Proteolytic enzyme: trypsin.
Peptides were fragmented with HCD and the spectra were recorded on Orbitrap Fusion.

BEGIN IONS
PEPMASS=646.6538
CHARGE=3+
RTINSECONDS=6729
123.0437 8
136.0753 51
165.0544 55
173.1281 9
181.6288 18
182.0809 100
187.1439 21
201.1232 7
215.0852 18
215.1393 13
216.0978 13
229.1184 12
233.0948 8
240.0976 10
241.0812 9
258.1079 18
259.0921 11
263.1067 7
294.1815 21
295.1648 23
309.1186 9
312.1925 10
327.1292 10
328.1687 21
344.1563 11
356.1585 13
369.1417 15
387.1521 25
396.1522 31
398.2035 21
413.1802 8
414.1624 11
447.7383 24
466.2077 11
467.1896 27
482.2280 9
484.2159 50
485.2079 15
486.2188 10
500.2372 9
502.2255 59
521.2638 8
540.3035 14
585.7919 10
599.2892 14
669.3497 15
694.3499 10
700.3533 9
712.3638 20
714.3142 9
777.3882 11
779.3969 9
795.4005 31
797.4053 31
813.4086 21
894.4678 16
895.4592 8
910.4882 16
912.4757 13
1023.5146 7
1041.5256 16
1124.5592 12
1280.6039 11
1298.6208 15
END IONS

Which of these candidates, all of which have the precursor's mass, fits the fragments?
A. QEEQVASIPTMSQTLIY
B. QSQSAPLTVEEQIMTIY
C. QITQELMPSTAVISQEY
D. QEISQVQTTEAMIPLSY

(B)
Count the b and y ions that match: 4 for A, 10 for B, 1 for C and 3 for D.

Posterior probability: 99%
Interpreted peaks:
imm. Y	136.0753
internal TV-28	173.1281
y1	182.0809
internal LT-28	187.1439
internal TV	201.1232
internal MT-18	215.0852
internal LT	215.1393
b2	216.0978
internal VE	229.1184
internal MT	233.0948
internal EQ-18	240.0976
internal EE-18	241.0812
internal EQ	258.1079
internal EE	259.0921
internal PLT-18	294.1815
y2	295.1648
internal PLT	312.1925
b3-17	327.1292
b3	344.1563
internal EEQ-18	369.1417
internal EEQ	387.1521
b4-18	413.1802
b4-17	414.1624
b5-18	484.2159
internal VEEQ	486.2188
internal EEQI	500.2372
b5	502.2255
internal PLTVE	540.3035
internal PLTVEE	669.3497
b7-18	694.3499
b7	712.3638
b8-18	795.4005
b8	813.4086
b9-18	894.4678
b9-17	895.4592
b9	912.4757
b10-18	1023.5146
b10	1041.5256
b12-18	1280.6039
b12	1298.6208